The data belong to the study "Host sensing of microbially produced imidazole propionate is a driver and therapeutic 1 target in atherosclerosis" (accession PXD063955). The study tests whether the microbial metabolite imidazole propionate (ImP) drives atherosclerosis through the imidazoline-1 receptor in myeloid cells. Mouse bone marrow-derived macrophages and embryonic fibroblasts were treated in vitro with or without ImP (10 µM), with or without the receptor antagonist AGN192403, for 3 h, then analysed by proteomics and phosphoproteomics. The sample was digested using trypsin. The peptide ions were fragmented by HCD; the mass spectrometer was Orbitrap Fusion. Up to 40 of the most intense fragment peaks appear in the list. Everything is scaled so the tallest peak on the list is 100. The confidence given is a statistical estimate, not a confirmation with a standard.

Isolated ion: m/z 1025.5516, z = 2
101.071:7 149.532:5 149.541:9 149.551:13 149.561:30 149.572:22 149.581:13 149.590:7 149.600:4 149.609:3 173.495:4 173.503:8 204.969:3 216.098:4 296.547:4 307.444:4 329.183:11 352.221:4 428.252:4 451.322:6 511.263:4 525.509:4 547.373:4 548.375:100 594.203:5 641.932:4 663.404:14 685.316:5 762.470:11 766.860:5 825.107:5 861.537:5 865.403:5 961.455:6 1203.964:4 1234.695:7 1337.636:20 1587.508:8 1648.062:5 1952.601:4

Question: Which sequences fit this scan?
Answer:
- LSQVSDSVSGQTVVDPK[+304.2071]: 99%

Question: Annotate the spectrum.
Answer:
| m/z | ion |
|---|---|
| 101.071 | imm. Q |
| 216.098 | int(SQ) |
| 329.183 | b3+ |
| 428.252 | b4+ |
| 451.322 | y1+ |
| 548.375 | y2+ |
| 663.404 | y3+ |
| 762.470 | y4+ |
| 861.537 | y5+ |
| 1234.695 | y9+ |

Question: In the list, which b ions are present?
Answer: b3 and b4.

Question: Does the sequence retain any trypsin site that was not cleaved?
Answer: No, none.

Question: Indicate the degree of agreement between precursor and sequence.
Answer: A theoretical m/z of 1025.5530 puts the error at -1.4 ppm.

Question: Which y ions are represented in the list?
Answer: y1, y2, y3, y4, y5 and y9.